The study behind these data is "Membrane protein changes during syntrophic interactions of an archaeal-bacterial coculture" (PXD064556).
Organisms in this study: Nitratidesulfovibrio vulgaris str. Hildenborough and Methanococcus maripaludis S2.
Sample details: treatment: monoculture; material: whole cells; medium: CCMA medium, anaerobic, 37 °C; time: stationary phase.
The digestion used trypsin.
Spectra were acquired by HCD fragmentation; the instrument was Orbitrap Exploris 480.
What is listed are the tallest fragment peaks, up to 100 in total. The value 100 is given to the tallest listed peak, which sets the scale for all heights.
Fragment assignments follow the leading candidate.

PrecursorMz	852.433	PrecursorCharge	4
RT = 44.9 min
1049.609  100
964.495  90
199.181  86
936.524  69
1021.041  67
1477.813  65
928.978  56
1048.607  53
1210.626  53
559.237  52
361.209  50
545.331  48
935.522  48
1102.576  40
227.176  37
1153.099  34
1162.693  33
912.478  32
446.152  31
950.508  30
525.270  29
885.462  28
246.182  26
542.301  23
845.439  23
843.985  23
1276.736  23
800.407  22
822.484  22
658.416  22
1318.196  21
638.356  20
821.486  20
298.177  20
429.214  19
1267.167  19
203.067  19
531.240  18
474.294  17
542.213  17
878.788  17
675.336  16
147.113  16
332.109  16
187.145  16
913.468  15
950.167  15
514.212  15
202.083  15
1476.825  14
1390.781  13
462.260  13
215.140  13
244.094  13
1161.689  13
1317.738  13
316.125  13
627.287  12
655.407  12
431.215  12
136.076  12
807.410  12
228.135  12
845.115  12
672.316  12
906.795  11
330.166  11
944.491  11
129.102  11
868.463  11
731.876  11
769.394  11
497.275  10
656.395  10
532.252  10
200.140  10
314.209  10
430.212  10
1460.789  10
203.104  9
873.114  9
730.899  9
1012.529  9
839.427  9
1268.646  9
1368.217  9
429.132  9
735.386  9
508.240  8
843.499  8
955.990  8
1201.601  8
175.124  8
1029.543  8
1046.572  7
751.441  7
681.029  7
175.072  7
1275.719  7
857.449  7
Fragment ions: y(17)++ = 964.495, y(18)++ = 1021.041, y(16)++ = 928.978, y(21)++ = 1210.626, b(5) = 559.237, y(19)++ = 1102.576, y(20)++ = 1153.099, y(24)+++ = 912.478, b(4) = 446.152, y(25)+++ isotope = 950.508, y(15)++ = 885.462, y(13)++ = 800.407, y(22)++ = 1267.167, b(2) = 203.067, a(5) = 531.240, b(5)-NH3 = 542.213, y(23)+++ = 878.788, y(11)++ = 675.336, b(3) = 332.109, y(25)+++ = 950.167, y(3) = 462.260, internal TTLD = 431.215, imm. Y = 136.076, y(21)+++ = 807.410, y(22)+++ = 845.115, b(6) = 672.316, internal TLD = 330.166, y(12)++ = 731.876, y(18)-NH3++ = 1012.529, y(24)++ = 1368.217, b(4)-NH3 = 429.132, y(19)+++ = 735.386, y(17)-NH3++ = 955.990, y(21)-H2O++ = 1201.601, b(19)++ = 1029.543, y(18)+++ = 681.029, a(2) = 175.072
Ranking:
#1 SDENLLTTLDTYLASGIHIGTQQKTEDMRR, probability 99%
Modifications: none; Theoretical neutral mass: 3405.6834 Da; Cleavages seen: 18 of 29; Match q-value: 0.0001; Source protein: Small ribosomal subunit protein uS2 (rps2, Q6LZG2); Location: 2-31; Measured neutral mass: 3405.703 Da; Order not shown by the fragments: S1-D2, G16-I17, G20-D27, M28-R30
Likely interfering peptide: LISNNLLNYIAIDVK, 2+, precursor 851.99. Ions: y(1) = 147.113, b(2) = 227.176, y(2) = 246.182, b(3) = 314.209, y(3) = 361.209, y(4) = 474.294, b(5) = 542.301, y(5) = 545.331, y(6) = 658.416, y(7) = 821.486, y(8) = 935.522, y(9) = 1048.607, y(10) = 1161.689